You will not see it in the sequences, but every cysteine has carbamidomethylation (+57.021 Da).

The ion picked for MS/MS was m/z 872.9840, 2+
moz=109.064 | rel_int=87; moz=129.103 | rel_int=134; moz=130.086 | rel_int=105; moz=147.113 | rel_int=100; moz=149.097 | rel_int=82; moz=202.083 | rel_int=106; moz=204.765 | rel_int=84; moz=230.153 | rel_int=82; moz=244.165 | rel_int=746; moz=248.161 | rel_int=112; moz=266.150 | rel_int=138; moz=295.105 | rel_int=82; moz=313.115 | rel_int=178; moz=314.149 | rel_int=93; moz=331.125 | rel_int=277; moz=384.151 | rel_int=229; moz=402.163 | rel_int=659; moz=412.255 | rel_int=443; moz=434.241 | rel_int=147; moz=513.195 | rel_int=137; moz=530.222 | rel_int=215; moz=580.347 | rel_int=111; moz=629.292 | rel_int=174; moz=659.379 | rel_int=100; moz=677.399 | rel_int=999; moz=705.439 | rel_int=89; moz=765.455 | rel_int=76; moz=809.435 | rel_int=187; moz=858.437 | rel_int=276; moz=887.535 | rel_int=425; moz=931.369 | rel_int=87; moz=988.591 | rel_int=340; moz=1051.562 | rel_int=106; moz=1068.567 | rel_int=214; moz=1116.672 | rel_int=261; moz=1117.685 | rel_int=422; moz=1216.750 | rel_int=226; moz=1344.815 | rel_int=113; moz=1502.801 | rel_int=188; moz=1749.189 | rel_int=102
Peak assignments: {"129.103": "y1-H2O", "130.086": "y1-NH3", "147.113": "y1", "202.083": "internal SN", "230.153": "internal KT", "244.165": "y2", "266.150": "internal PPA", "313.115": "b3-H2O", "314.149": "internal NAQ", "331.125": "b3", "384.151": "b4-H2O", "402.163": "b4", "412.255": "y4", "434.241": "internal PPAPA", "513.195": "b5-NH3", "530.222": "b5", "580.347": "y6", "629.292": "b6", "677.399": "y7", "858.437": "b8", "887.535": "y9", "988.591": "y10", "1068.567": "b10", "1116.672": "y11"}
Putative IDs:
1. [Acetyl]-SSNAQVKTPLPPAPAPK	0.99
Modifications: acetylation on the N-terminus; Monoisotopic mass: 1743.9519 Da; Intensity explained: 75%; Cleavages seen: 11 of 16; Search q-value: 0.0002; Species: Saccharomyces cerevisiae; Observed mass: 1743.953 Da

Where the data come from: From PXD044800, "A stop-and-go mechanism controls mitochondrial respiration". Sample species: Saccharomyces cerevisiae. The study asks how assembly of respiratory complex IV and ATP synthase (complex V) is coordinated in yeast mitochondria, identifying the protein Mra1 as a brake on complex IV assembly. Mitochondria from wild-type and knockout yeast were analysed by complexome profiling (blue-native gel slices) and by differential label-free proteomics of triplicate mitochondrial preparations. Sample conditions: material: mitochondria. The proteins were cleaved with trypsin. The instrument used was Orbitrap Exploris 480.